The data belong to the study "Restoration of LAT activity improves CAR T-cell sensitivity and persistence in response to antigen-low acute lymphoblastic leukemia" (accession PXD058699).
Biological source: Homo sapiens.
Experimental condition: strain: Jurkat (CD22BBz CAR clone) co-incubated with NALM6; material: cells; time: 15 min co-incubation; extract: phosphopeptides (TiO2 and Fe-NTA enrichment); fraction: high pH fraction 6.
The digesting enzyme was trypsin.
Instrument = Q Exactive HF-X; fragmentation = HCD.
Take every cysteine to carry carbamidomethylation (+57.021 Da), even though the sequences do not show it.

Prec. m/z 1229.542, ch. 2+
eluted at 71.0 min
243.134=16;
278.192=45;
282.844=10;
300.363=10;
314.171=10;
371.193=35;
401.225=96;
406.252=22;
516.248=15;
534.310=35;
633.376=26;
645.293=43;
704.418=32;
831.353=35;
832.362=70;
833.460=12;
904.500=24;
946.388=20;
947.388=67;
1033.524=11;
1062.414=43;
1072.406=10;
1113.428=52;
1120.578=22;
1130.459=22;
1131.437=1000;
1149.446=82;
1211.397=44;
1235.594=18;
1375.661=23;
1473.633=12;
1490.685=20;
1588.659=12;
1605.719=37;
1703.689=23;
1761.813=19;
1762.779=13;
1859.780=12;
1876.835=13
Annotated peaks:
y2 +PR(+6.02) 278.192
y3 +Q 406.252
y4 +Q 534.310
y5 +V 633.376
y6 +A 704.418
y7 +E 833.460
y8 +A 904.500
y10 +SE 1120.578
y11 +D 1235.594
y13 +GT(+79.97) 1473.633
y14 +D 1588.659
y15 +D 1703.689
y17 +GV 1859.780
b2 +IE 243.134
b3 +Q 371.193
y13-98 1375.661
y14-98 1490.685
y15-98 1605.719
y17-98 1761.813
y18-98 1876.835
Matches: {"IEQLDGVDDGT(+79.97)DSEAEAVQQPR(+6.02)": "98%"}
Matched intensity: 22% | Organism: Homo sapiens